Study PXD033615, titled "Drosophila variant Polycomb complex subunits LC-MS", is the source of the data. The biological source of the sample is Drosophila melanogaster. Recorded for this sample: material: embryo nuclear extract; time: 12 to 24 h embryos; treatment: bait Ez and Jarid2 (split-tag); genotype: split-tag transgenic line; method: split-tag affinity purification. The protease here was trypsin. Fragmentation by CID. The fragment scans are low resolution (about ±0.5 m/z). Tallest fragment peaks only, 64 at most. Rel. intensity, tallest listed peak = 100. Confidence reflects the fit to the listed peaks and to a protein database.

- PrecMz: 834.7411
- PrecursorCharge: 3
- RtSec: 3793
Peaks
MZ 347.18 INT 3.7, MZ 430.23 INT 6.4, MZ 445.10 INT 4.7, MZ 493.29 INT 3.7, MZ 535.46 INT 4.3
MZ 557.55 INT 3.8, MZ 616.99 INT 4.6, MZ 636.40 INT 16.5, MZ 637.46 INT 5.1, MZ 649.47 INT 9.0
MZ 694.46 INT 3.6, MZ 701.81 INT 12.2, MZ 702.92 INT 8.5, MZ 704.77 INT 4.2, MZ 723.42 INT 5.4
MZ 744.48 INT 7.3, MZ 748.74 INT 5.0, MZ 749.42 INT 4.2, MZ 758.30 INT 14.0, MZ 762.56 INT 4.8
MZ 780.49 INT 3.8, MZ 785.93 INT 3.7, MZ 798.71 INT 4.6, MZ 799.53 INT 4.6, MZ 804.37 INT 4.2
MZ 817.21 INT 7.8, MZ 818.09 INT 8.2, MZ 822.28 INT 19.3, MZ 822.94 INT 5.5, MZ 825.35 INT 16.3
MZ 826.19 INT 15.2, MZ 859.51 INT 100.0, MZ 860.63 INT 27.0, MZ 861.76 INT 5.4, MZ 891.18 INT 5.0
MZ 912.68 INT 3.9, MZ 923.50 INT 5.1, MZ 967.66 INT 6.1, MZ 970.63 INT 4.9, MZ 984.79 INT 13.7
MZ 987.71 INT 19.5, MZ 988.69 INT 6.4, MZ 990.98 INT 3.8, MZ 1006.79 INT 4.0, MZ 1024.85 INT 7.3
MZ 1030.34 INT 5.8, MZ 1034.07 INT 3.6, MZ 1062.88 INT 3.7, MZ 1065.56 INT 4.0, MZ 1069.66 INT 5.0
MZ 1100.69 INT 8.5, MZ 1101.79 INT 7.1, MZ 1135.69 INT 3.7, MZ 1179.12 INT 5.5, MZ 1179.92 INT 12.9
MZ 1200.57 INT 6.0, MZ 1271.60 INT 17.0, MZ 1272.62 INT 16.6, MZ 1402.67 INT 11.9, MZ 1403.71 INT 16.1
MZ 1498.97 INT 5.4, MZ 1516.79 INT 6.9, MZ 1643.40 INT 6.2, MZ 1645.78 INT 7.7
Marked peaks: {"y3": 347.18, "y5": 535.46, "y6": 649.47, "y7": 762.56, "y8": 859.51, "y9": 987.71, "y10": 1100.69, "y16^2": 891.18, "b11": 1200.57, "b12": 1271.60, "b12^2": 636.40, "b13": 1402.67, "b13^2": 701.81, "b14^2": 758.30, "b15^2": 822.28, "b18^2": 984.79, "y7-18": 744.48, "y9-17": 970.63, "b14-18^2": 749.42, "b20-18^2": 1069.66, "y8 13C": 860.63, "y9 13C": 988.69, "y10 13C": 1101.79, "b12 13C": 1272.62}
Call: SSGFITEGEYEAMLQPLNSTSIK
Confidence in the match: 99%
Runners-up: none close
Mods: none
Molecular formula: C109H172N26O39S
Theoretical neutral mass: 2501.1996 Da
From protein: Polycomb protein Su(z)12 (Su(z)12, Q9NJG9)
Location: 267-289
Taxon: Drosophila melanogaster